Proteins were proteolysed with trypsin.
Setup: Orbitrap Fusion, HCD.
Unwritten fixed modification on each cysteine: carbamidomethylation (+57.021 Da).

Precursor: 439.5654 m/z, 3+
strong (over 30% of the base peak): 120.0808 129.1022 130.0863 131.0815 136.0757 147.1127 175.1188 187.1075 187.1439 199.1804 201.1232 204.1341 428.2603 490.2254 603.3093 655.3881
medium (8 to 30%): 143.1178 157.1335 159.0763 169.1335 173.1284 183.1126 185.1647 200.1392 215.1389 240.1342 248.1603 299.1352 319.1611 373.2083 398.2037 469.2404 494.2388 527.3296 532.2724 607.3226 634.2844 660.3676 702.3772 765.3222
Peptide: SAGTVAQVLGNDGK
Chance of being right: 99%
Mods: none; Mass error: +0.9 ppm; Explained intensity: 44%; Neutral mass: 1315.674 Da; Order not fixed by the main ion series: S1-A2, G3-Q7, G10-N11
Marked peaks: y_1-H2O 129.1022; y_1-NH3 130.0863; a_2 131.0815; y_1 147.1127; b_2 159.0763; y_2-NH3 187.1075; y_2 204.1341; b_4-H2O 299.1352; y_3 319.1611; b_5-H2O 398.2037; b_6-H2O 469.2404; y_5 490.2254; y_6 603.3093; y_7 702.3772